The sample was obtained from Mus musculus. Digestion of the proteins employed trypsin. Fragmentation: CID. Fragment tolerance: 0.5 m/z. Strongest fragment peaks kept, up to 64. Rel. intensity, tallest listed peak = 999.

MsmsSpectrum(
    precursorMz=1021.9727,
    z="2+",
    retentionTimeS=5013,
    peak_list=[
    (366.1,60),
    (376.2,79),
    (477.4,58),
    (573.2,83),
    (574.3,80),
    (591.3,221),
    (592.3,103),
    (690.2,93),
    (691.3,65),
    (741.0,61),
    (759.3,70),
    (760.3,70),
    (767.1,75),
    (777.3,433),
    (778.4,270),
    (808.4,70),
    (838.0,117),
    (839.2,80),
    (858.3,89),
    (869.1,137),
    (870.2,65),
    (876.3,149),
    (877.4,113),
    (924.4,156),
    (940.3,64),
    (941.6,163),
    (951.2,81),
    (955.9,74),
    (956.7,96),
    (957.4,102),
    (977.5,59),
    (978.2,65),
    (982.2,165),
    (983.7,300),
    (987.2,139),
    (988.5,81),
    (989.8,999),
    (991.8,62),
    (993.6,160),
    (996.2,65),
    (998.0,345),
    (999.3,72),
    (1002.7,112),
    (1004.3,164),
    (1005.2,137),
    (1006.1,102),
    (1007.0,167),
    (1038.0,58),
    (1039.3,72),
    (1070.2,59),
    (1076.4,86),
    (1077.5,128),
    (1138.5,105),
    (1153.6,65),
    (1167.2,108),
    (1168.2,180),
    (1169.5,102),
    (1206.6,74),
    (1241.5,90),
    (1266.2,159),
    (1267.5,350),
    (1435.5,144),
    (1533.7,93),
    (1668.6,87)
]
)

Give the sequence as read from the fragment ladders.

The precursor appears at m/z 1021.9727 with charge 2+; its neutral mass is 2041.931 Da.

y ions: C-terminus first, starting mass water plus a proton (19.018):
y1 376.2: +357.2 = K(+229.16)
y2 477.4: +101.2 = T
y3 591.3: +113.9 = N
y4 690.2: +98.9 = V
y5 777.3: +87.1 = S
y6 876.3: +99.0 = V
y8 1076.4: +200.1 = possibly A + E, or L/I + S, or T + V
From the end of the y ladder to the whole peptide (MH+): 966.5 = a stretch of undetermined residues

b series read N-terminus first; origin at a proton (1.007):
b(n) 767.1: +766.1 = a stretch of undetermined residues
b(n) 838.0: +70.9 = A
b(n) 1038.0: +200.0 = possibly A + E, or L/I + S, or T + V
b(n) 1167.2: +129.2 = E
b(n) 1266.2: +99.0 = V

Between the cleavages of b 838.0 and y 1076.4, by the precursor mass: 129.5 = E
Between the cleavages of b 1038.0 and y 1076.4, by the precursor mass: 70.5 = A

Combined: <gap 766.1>AEAEVSVNTK(+229.16). These steps give only the mass of each gap.

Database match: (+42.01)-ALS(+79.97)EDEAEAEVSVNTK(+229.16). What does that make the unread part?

766.1 Da is (+42.01)-ALS(+79.97)EDE, whose residues add up to 766.242.
Calculated mass 2041.930 Da; observed 2041.931 Da.

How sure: 0.99
Ion assignments: a3 = 366.1, y1 = 376.2, y2 = 477.4, y3-H2O = 573.2, y3 = 591.3, y3 iso1 = 592.3, y4 = 690.2, y5-H2O = 759.3, b6 = 767.1, y5 = 777.3, y5 iso1 = 778.4, b7 = 838.0, y6-H2O = 858.3, b8-H3PO4 = 869.1, b8-H3PO4 iso1 = 870.2, y6 = 876.3, b9-H3PO4 = 940.3, b9 = 1038.0, y8 = 1076.4, b10 = 1167.2, b11-H3PO4 = 1168.2, b11 = 1266.2